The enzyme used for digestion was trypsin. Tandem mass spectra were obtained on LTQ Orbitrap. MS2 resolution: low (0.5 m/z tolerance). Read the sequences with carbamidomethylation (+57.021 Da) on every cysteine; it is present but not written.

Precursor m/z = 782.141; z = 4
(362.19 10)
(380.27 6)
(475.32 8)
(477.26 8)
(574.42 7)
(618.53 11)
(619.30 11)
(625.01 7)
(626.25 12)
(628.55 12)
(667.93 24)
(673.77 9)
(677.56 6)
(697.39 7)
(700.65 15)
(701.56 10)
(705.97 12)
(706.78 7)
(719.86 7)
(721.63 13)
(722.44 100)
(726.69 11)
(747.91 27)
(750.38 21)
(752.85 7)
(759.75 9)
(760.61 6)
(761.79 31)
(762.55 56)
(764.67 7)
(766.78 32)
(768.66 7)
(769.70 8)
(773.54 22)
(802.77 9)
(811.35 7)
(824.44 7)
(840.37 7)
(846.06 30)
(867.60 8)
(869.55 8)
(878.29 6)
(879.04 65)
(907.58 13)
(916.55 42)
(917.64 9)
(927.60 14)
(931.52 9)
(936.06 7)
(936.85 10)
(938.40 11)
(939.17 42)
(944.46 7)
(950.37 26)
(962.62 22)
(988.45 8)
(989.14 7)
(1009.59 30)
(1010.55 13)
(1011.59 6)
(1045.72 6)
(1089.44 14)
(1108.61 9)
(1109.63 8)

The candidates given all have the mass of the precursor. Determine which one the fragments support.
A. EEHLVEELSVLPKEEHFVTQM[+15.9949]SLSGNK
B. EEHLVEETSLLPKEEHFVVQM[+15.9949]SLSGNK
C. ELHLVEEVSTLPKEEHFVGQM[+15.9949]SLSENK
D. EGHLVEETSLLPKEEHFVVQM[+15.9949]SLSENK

Option C, ELHLVEEVSTLPKEEHFVGQM[+15.9949]SLSENK. Count of matched b and y ions: 5 for A, 5 for B, 25 for C and 5 for D.

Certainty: confident
Fragment annotation:
y4+	477.26
y7+	824.44
y10+	1108.61
y11++	628.55
y13++	761.79
y16++	938.40
y18++	1045.72
y19++	1089.44
y19+++	726.69
y20+++	759.75
y24+++	916.55
b3+	380.27
b15++	867.60
b16++	936.06
b3-H2O+	362.19
b5-H2O+	574.42
b8-H2O+	931.52
b8++ or b4-H2O+	475.32
y16+++ or b11++	626.25
y21+++ or b14++	802.77
y9+ or b17++	1009.59